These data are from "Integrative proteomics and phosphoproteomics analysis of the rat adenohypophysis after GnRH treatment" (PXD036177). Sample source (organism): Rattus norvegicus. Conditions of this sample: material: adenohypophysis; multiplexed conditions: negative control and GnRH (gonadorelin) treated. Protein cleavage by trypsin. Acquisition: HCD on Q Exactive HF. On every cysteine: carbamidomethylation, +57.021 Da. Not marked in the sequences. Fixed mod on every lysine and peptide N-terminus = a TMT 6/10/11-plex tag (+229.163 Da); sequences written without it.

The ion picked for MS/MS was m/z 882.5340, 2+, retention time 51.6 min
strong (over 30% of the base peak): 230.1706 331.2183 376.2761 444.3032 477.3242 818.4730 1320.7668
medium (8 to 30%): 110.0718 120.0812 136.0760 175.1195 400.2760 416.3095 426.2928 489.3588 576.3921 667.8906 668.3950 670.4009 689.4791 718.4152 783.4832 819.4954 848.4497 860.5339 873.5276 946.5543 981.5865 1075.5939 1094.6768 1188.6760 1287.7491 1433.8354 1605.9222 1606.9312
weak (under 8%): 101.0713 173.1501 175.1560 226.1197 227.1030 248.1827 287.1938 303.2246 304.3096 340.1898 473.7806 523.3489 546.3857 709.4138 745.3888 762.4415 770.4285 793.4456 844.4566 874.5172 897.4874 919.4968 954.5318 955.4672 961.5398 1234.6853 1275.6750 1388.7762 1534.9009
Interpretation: TLPELYELVTK (very strong)
Mods: only the fixed ones | Calculated mass: 1763.0486 Da | Mass error: +2.7 ppm | Backbone bonds with an ion: 9 of 10 | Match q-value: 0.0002 | Taxon: Rattus norvegicus | Measured neutral mass: 1763.053 Da | Order not fixed by the main ion series: P3-E4
Peak labels:
376.2761	y1
477.3242	y2
576.3921	y3
689.4791	y4
981.5865	y6
1094.6768	y7
1320.7668	y9
1433.8354	y10
331.2183	b1
444.3032	b2
670.4009	b4
783.4832	b5
946.5543	b6
1075.5939	b7
1188.6760	b8
1287.7491	b9
1388.7762	b10
426.2928	b2-H2O
523.3489	b3-H2O
303.2246	a1
416.3095	a2
873.5276	p-H2O²⁺
227.1030	PE internal
340.1898	LPE internal
136.0760	imm. Y
230.1706	cleaved tag